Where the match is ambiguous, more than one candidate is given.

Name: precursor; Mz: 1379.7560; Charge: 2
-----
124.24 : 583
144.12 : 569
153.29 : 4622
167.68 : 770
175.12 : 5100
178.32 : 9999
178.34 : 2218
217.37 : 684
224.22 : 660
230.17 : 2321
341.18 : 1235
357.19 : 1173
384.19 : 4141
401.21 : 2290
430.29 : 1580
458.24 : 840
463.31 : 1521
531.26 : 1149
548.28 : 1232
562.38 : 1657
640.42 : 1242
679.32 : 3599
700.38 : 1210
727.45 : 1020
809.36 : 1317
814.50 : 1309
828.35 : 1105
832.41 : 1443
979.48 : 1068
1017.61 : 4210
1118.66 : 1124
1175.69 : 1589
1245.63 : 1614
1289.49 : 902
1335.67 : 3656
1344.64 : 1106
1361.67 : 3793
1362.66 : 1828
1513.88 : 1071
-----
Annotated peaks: y8 (1017.61), internal QGTP (384.19), cleaved tag (230.17), y3 (562.38), b10 (1245.63), y10 (1175.69), b2 (430.29), y2 (463.31), b6 (814.50), b4 (640.42), y9 (1118.66), y13 (1513.88), b5 (727.45)
Best candidate: (+229.16)-ISPLSSPC(+57.02)SSPLQGTPASSLVSK(+229.16) (fairly high, 90%)
Elemental formula: C114[13C]8H206N28[15N]2O39S
Theoretical neutral mass: 2757.4988 Da
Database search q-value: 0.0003
Protein: cGMP-inhibited 3',5'-cyclic phosphodiesterase 3A (PDE3A, Q14432)
Protein's organism: Homo sapiens
Measured neutral mass: 2757.497 Da
Residues the ladder does not order: I1-S2, P3-L4, P7-S10, P11-Q13, P16-L20, S22-K23

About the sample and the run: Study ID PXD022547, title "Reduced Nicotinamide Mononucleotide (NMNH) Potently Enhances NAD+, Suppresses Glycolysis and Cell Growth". Sample source (organism): Homo sapiens. Protease for the digest: trypsin. The spectra come from Orbitrap Fusion Lumos, and fragmentation was by HCD.